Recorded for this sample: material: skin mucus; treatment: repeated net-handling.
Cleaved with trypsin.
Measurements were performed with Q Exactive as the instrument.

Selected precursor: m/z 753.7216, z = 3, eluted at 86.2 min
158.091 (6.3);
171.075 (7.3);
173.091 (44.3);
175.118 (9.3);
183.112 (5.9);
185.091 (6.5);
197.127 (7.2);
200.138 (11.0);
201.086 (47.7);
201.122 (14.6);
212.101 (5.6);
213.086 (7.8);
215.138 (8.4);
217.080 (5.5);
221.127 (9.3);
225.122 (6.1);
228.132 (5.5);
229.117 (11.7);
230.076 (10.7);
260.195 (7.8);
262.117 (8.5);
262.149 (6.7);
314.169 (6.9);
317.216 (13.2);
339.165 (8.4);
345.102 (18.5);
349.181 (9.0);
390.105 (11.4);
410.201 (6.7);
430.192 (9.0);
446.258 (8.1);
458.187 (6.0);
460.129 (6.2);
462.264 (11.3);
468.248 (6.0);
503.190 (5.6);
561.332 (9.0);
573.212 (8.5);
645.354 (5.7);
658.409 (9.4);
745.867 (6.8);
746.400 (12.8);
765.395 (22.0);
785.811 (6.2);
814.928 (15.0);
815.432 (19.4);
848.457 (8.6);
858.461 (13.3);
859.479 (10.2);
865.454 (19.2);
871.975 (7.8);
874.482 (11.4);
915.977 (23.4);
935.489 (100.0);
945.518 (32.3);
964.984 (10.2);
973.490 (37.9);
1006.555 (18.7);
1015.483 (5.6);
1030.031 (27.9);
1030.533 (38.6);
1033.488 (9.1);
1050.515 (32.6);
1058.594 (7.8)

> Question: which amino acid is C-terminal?
Lysine, K.

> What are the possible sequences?
AELDTTVAERDSLGQQVEGLK
Estimated confidence: secure

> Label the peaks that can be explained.
ion	m/z
y2	260.195
y3	317.216
y4	446.258
y8	858.461
y14^2+	765.395
y15^2+	814.928
y16^2+	865.454
y17^2+	915.977
y18^2+	973.490
y19^2+	1030.031
b2	201.086
b3	314.169
y18-17^2+	964.984
a2	173.091
y15^2+ isotope	815.432
y19^2+ isotope	1030.533
Further peaks fit a co-eluting peptide: GGDDLDPNYVLSSR (2+), giving y1 175.118, b3 230.076, y2 262.149, b4 345.102, y3 349.181, b5 458.187, y4 462.264, y5 561.332, b6 573.212, y8 935.489, y9 1050.515